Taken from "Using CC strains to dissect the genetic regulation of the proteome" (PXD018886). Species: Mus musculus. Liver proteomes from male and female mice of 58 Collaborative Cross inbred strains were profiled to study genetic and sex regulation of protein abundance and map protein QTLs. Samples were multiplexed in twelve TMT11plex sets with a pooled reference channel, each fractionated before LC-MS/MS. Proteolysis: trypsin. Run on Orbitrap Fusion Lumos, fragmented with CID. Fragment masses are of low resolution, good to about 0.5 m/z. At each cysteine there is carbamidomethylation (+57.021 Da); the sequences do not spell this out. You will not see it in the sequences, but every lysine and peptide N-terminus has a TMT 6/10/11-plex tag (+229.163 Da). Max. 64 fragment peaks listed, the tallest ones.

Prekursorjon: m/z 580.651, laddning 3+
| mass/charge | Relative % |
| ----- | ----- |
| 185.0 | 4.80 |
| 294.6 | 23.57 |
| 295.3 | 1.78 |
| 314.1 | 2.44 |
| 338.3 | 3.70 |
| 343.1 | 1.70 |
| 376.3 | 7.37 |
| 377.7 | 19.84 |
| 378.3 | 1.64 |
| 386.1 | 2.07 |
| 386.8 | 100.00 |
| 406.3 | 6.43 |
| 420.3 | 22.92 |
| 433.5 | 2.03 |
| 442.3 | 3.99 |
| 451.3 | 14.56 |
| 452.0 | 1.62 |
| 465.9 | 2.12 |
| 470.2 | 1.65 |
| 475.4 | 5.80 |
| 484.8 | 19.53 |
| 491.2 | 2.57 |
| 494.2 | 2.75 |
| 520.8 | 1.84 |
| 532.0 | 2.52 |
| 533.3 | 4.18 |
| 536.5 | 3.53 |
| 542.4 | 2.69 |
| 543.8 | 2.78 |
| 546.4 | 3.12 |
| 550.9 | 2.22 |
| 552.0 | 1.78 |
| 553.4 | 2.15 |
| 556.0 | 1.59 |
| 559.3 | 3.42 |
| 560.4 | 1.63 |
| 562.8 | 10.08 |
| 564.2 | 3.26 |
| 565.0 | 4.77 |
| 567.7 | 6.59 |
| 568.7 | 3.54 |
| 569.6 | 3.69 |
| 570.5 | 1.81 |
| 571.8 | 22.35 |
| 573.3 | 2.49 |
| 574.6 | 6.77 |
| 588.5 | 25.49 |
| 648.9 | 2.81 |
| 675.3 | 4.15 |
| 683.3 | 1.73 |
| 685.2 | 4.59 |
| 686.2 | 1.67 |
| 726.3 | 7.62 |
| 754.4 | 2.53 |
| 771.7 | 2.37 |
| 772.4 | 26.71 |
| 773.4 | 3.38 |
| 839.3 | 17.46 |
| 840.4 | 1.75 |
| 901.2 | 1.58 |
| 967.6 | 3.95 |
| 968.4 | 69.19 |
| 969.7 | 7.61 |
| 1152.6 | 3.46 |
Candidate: NMPPGIEPSPDK
Conf.: very strong
Alternative assignments: n/a
Modified residues: only the fixed ones
Formula: C71[13C]8H128N16[15N]2O23S
Theoretical neutral mass: 1738.9330 Da
Intensity explained: 68%
Cleavages seen: 9 of 11
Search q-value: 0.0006
Stretches of unproven order: N1-M2
Assigned peaks: 294.6 is y3++, 338.3 is y4++, 376.3 is y1, 386.8 is y5++, 420.3 is b6++, 451.3 is y6++, 475.4 is b2, 484.8 is b7++, 491.2 is y2, 533.3 is b8++, 536.5 is y8++, 588.5 is y3, 675.3 is y4, 726.3 is b5, 754.4 is y5-H2O, 772.4 is y5, 773.4 is y5 M+1, 839.3 is b6, 840.4 is b6 M+1, 968.4 is b7, 1152.6 is b9